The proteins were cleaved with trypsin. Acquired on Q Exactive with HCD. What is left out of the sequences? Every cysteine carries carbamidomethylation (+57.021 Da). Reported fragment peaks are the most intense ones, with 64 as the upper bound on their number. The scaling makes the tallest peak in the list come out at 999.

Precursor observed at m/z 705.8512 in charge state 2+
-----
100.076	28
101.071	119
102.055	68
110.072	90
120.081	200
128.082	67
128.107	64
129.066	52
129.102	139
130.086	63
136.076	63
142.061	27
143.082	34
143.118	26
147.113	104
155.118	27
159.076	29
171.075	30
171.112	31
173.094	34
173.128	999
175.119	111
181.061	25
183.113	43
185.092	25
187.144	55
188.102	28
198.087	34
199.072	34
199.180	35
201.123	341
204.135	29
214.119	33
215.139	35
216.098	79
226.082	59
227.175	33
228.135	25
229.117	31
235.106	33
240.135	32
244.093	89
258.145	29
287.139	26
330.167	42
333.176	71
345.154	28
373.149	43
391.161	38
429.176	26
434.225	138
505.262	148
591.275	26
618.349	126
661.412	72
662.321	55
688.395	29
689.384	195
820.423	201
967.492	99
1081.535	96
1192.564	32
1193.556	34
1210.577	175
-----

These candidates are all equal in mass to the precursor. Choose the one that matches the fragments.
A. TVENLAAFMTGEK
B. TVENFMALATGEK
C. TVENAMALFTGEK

Chosen: B (TVENFMALATGEK). How many b and y ions does each candidate match? 8 for A, 13 for B and 8 for C.

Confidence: very strong
Annotation:
mz,ion
147.11,y1
333.18,y3
434.23,y4
505.26,y5
618.35,y6
689.38,y7
820.42,y8
967.49,y9
1081.54,y10
1210.58,y11
201.12,b2
330.17,b3
591.28,b5
129.10,y1-H2O
130.09,y1-NH3
258.15,y2-H2O
1192.56,y11-H2O
1193.56,y11-NH3
183.11,b2-H2O
173.13,a2
159.08,int(TG)
173.09,int(AT)
216.10,int(EN-CO)
226.08,int(EN-H2O)
229.12,int(VE)
244.09,int(EN)
373.15,int(ENF-H2O)
391.16,int(ENF)
102.06,immonium E
120.08,immonium F